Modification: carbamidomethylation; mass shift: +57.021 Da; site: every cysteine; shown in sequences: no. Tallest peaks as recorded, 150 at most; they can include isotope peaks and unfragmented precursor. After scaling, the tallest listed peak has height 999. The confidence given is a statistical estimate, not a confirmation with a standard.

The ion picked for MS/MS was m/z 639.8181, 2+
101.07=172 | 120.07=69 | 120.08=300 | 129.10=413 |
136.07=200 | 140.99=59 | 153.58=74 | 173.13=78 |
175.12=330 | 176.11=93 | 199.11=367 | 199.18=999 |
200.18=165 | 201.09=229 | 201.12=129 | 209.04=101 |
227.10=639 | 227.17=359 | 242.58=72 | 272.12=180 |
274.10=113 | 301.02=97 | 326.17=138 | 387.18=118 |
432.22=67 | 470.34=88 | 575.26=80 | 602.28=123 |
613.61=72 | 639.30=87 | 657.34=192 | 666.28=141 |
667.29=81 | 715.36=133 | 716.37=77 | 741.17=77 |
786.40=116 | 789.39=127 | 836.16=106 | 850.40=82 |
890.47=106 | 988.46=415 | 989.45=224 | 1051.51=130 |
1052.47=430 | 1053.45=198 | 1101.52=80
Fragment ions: 199.18 is a2, 1052.47 is y9, 988.46 is y9-CH4SO, 227.17 is b2, 175.12 is y1, 101.07 is imm(Q), 200.18 is a2 iso1, 666.28 is y5, 602.28 is y5-CH4SO, 387.18 is internal LSDA, 786.40 is y7-CH4SO, 274.10 is internal SDA, 850.40 is y7, 432.22 is y3
Likeliest peptide: ILSDALM[Oxidation]SQER
Match probability: 0.99
Not ruled out: none
Molecular formula: C52H91N15O20S | Precursor mass error: -5.4 ppm | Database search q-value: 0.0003 | From protein: Putative Oligoendopeptidase F (NITMOv2_3603, A0A0K2GGB6) | Protein positions: 432-442 | Neutral mass: 1277.622 Da | Residues whose order the peaks leave open: S3-D4, A5-L6, M7-S8, Q9-E10

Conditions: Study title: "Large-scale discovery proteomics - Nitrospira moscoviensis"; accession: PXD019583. The sample derives from Nitrospira moscoviensis. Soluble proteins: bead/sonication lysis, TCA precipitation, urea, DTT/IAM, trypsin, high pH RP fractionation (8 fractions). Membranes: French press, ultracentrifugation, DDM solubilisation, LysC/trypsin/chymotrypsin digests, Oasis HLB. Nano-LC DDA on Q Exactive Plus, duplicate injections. Recorded for this sample: run type: fraction series; strain: M-1; genome: NZ_CP011801.1; material: cells; medium: NOB mineral salts medium with nitrite; setting: membrane bioreactor, steady state; extract: soluble protein fraction, high pH reversed-phase fractionated; fraction: high pH fraction 5. Proteolysis: trypsin.